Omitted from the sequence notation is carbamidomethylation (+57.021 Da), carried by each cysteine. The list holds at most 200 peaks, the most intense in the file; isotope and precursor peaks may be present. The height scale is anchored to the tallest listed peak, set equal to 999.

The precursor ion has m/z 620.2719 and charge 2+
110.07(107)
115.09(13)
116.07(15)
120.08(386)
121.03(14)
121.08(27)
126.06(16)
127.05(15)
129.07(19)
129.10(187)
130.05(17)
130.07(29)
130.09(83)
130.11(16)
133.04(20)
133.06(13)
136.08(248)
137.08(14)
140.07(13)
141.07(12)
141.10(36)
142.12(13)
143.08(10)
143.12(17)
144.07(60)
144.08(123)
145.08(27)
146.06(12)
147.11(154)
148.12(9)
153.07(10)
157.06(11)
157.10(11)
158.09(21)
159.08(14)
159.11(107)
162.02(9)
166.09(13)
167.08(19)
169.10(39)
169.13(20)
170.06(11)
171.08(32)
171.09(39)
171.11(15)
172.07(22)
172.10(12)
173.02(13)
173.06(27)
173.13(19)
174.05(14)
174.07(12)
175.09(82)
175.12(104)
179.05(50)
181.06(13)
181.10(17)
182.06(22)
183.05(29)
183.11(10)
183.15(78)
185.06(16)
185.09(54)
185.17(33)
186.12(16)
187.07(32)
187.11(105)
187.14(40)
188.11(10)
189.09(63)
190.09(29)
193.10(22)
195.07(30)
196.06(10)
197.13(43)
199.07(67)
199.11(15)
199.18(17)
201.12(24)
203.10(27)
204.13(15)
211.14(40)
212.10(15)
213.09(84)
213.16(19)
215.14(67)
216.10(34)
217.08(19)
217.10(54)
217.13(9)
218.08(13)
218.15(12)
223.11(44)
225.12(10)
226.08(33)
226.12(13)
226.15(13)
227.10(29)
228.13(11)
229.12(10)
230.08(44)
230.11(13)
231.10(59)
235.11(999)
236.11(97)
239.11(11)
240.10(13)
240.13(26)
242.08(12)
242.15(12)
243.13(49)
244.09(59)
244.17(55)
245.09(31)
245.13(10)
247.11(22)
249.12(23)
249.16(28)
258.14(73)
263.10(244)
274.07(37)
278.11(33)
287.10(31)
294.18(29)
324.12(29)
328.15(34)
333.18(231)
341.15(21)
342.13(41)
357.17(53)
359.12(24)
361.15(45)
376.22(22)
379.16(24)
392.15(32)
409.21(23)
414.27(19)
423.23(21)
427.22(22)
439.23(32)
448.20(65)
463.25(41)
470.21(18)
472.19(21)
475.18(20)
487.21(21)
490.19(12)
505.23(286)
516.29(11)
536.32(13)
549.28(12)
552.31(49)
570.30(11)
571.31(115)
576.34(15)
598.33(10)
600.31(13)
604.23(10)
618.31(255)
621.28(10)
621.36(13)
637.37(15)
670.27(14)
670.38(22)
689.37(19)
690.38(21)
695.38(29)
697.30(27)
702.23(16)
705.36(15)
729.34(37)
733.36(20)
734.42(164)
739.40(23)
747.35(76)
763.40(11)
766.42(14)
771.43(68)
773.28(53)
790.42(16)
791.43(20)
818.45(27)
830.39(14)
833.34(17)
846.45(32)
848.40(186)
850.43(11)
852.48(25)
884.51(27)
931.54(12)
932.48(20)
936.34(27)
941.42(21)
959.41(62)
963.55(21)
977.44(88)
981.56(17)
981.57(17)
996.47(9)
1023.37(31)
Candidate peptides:
1. DFETEIGDGEK - high
Formula: C52H78N12O23
Theoretical neutral mass: 1238.5303 Da
Intensity explained: 46%
Precursor neutral mass: 1238.529 Da
Order not fixed by the main ion series: D1-F2, G9-E10
Labelled peaks: a2+ = 235.11; immonium F = 120.08; y5+ = 505.23; y6+ = 618.31; b2+ = 263.10; y3+ = 333.18; y1-H2O+ = 129.10; y8+ = 848.40; y1+ = 147.11; a2+ isotope = 236.11; y9+ = 977.44; internal ET-H2O = 213.09; y1-NH3+ = 130.09; y7+ = 747.35; y2-H2O+ = 258.14; internal EI-CO = 215.14; y4+ = 448.20; internal ET = 231.10; internal EI = 243.13; internal GDG = 230.08; y7-H2O+ = 729.34; internal GE = 187.07; b3+ = 392.15; internal ET-CO = 203.10; internal GD = 173.06; immonium F isotope = 121.08; internal GDGE = 359.12; y5-H2O+ = 487.21; b4-H2O+ = 475.18; internal IG-CO = 143.12; internal IG = 171.11; internal GE-CO = 159.08; y8-H2O+ = 830.39; internal EI-H2O = 225.12; b5-H2O+ = 604.23; y1+ isotope = 148.12

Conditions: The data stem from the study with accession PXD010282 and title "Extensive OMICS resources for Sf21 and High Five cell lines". The study's record names Spodoptera frugiperda and Trichoplusia ni. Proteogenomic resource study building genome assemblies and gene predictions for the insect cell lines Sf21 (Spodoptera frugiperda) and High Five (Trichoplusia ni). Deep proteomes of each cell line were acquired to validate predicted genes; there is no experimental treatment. The enzyme used for digestion was trypsin. Charge deconvolution was applied to those fragments whose charge was readable.